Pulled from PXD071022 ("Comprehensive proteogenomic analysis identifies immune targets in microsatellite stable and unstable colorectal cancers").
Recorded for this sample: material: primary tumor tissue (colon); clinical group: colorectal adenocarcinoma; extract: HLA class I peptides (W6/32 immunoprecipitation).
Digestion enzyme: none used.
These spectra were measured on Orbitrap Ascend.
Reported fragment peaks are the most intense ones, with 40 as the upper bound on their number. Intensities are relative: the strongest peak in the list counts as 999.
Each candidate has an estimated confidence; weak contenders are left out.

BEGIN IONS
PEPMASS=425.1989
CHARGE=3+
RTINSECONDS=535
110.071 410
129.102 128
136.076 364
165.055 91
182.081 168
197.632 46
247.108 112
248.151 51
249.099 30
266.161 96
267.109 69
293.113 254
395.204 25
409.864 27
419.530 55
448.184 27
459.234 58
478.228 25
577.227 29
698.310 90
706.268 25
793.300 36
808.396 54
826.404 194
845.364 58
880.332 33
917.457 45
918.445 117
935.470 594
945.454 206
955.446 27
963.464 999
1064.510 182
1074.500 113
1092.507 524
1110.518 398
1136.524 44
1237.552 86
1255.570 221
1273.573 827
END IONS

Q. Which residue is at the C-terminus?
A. Residue: tyrosine (Y).

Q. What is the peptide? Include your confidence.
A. HKKSSEEHEY
Est. probability: 99%

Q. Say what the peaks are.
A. immonium H 110.071; immonium Y 136.076; y1 182.081; b3²⁺ 197.632; b2-H2O 248.151; internal EH-H2O 249.099; b2 266.161; internal EH 267.109; y2-H2O 293.113; y3 448.184; y4 577.227; y5 706.268; y6 793.300; b7-H2O 808.396; b7 826.404; y7 880.332; a8 935.470; b8-H2O 945.454; b8 963.464; a9 1064.510; b9-H2O 1074.500; b9 1092.507; y9 1136.524

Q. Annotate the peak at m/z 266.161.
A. m/z 266.161 represents b2, namely the first 2 residues (HK), charge 1+.